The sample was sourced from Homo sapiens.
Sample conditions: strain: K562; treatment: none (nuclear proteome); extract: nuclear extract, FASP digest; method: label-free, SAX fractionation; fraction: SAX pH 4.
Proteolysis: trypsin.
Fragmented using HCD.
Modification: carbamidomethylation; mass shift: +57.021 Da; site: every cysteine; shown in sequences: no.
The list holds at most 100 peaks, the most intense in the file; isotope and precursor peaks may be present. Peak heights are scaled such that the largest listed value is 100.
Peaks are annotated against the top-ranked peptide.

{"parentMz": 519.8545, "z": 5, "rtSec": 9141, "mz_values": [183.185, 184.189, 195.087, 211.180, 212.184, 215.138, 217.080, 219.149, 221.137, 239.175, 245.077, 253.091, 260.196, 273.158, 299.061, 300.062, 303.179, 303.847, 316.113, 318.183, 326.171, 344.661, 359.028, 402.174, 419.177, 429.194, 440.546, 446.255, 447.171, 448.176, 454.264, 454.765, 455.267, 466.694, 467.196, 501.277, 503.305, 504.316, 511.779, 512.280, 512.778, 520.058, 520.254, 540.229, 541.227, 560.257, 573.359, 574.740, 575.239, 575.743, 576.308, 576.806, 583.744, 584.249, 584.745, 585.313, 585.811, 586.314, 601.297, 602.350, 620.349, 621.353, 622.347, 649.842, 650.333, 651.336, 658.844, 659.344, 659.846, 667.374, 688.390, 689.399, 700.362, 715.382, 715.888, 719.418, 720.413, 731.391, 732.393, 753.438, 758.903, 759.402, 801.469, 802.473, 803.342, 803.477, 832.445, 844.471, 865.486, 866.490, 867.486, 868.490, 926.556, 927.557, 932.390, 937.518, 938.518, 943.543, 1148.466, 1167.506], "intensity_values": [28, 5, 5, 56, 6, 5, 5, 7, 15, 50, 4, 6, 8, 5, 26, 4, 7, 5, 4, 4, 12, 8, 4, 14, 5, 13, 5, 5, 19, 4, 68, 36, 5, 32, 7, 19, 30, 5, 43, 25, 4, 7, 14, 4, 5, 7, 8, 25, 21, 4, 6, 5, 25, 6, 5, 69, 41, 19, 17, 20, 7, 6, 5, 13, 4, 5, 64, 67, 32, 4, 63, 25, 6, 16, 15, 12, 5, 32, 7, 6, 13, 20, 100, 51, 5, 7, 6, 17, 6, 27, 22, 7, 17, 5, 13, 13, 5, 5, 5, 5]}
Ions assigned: y10(2+) (585.313) | y8(2+) (454.264) | y11(2+) iso1 (659.344) | y11(2+) (658.844) | y9(2+) (511.779) | y10(2+) iso1 (585.811) | y8(2+) iso1 (454.765) | y11(2+) iso2 (659.846) | b8(2+) (466.694) | y9(2+) iso1 (512.280) | b10-H2O(2+) (574.740) | b10(2+) (583.744) | b10-H2O(2+) iso1 (575.239) | y13(2+) iso1 (759.402) | b4 (447.171) | y10(2+) iso2 (586.314) | y5 (501.277) | y12(2+) (715.382) | y12(2+) iso1 (715.888) | b7(2+) (402.174) | y11-H2O(2+) (649.842) | y13(2+) (758.903) | b8 (932.390) | b6(2+) (344.661) | b8(2+) iso1 (467.196) | b5 (560.257) | y8(3+) (303.179) | b10(2+) iso1 (584.249) | y10-H2O(2+) (576.308) | y14(2+) (832.445) | y7-NH3 (753.438) | y8(2+) iso2 (455.267) | b10-H2O (1148.466) | b2 (195.087) | b7 (803.342) | a4 (419.177) | b10(2+) iso2 (584.745) | y10-H2O(2+) iso1 (576.806) | b9(2+) (540.229) | y9(2+) iso2 (512.778) | b4 iso1 (448.176) | b10-H2O(2+) iso2 (575.743) | y11-NH3(2+) (650.333)
Putative peptide: GHDHLQDEFSIFFDHLRPAASR
Confidence in the match: firm
Chemical formula: C116H167N35O34; Theoretical neutral mass: 2594.2415 Da; Precursor error: -2.1 ppm; Intensity explained: 49%; Cleavages seen: 13 of 21; From protein: GON-4-like protein (GON4L, Q3T8J9); Species: Homo sapiens; Precursor neutral mass: 2594.236 Da; Stretches of unproven order: G1-H2, D3-H4, H15-R17, P18-R22